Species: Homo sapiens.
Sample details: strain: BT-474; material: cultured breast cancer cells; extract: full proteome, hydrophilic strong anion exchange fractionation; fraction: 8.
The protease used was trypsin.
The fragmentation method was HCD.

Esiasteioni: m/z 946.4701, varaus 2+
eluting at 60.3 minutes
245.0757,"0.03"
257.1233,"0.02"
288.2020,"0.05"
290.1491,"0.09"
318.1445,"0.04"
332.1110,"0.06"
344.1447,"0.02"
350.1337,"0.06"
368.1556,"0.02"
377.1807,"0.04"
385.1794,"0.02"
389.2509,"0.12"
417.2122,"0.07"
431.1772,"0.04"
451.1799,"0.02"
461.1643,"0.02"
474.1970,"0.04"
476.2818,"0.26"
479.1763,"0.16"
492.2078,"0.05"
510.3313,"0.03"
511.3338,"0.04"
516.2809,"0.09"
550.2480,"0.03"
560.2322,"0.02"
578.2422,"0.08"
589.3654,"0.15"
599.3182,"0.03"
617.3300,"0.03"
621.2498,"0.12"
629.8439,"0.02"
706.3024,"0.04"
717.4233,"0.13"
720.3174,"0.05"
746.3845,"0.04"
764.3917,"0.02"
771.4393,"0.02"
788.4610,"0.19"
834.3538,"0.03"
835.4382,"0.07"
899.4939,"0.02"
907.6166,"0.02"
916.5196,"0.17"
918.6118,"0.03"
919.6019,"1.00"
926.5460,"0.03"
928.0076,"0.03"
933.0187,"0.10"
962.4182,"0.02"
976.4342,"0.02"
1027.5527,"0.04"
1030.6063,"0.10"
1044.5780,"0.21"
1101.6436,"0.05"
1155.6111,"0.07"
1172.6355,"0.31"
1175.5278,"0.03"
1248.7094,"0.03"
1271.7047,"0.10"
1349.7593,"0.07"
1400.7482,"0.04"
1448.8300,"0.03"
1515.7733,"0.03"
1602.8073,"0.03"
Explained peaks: {"y2 +IR": 288.20, "y3 +T": 389.25, "y4 +S": 476.28, "y5 +L": 589.37, "y6 +Q": 717.42, "y7 +A": 788.46, "y8 +Q": 916.52, "y9 +Q": 1044.58, "y10 +Q": 1172.64, "y11 +V": 1271.70, "y12 +E": 1400.75, "y13 +D": 1515.77, "y14 +S": 1602.81, "b2 +[Carbamyl]-VF": 290.15, "b3 +S": 377.18, "b4 +D": 492.21, "b5 +E": 621.25, "b6 +V": 720.32, "b8 +QQ": 976.43, "b10 +QA": 1175.53, "y7-NH3": 771.44, "y8-NH3": 899.49, "y9-NH3": 1027.55, "y10-NH3": 1155.61, "b4-H2O": 474.20, "internal DE": 245.08, "internal QQ": 257.12, "internal SDE": 332.11, "internal DEV": 344.14, "internal FSD": 350.13, "internal QQQ": 385.18, "internal SDEV": 431.18, "internal FSDE": 479.18}
Putative IDs: {"[Carbamyl]-VFSDEVQQQAQLSTIR": "probable"}
PTMs: carbamylation on the N-terminus
Error: -9.5 ppm
Matched intensity: 56%
Bond coverage: 13 of 15
Protein: Eukaryotic translation initiation factor 3 subunit L (EIF3L, Q9Y262)
Precursor neutral mass: 1890.926 Da
Order not fixed by the main ion series: V1-F2, I15-R16